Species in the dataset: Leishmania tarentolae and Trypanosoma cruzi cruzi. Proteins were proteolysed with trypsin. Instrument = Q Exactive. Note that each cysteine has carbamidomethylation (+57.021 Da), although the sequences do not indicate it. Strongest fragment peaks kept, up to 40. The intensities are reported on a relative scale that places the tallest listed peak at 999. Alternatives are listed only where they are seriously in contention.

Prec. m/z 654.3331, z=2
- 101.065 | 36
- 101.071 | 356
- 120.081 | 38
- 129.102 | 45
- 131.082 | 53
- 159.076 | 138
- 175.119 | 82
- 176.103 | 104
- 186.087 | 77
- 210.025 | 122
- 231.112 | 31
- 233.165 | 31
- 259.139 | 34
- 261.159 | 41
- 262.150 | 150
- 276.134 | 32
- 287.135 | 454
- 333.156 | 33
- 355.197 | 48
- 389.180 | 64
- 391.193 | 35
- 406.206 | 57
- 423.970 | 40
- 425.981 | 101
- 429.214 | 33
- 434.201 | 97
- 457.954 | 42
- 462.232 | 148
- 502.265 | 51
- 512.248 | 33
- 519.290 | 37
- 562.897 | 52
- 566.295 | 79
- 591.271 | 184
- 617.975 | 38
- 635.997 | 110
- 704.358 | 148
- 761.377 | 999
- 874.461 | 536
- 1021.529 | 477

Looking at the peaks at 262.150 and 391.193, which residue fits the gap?
Taking the difference yields 129.043, in agreement with glutamate (E), residue mass 129.043.

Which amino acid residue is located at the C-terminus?
Arginine, written R.

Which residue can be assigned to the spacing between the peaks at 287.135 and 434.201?
It works out to 147.066, which fits phenylalanine (F) (residue mass 147.068).

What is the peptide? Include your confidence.
- TGQFLGLEAESR | 99%

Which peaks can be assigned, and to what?
m/z 101.071: immonium Q
m/z 120.081: immonium F
m/z 131.082: a2
m/z 159.076: b2
m/z 175.119: y1
m/z 186.087: int(GQ)
m/z 233.165: int(FL-CO)
m/z 259.139: a3
m/z 261.159: int(FL)
m/z 262.150: y2
m/z 276.134: int(QF)
m/z 287.135: b3
m/z 333.156: int(GQF)
m/z 391.193: y3
m/z 406.206: a4
m/z 434.201: b4
m/z 462.232: y4
m/z 502.265: y9-H2O²⁺
m/z 566.295: y10-H2O²⁺
m/z 591.271: y5
m/z 704.358: y6
m/z 761.377: y7
m/z 874.461: y8
m/z 1021.529: y9

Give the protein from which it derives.
Treble clef zinc finger domain-containing protein (C3747_2g119, A0A2V2XL05, Trypanosoma cruzi), residues 230 to 241 (other genes whose proteins hold it: 1).

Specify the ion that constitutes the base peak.
Peak m/z 761.377 -> y7: the last 7 residues (GLEAESR), charge 1+.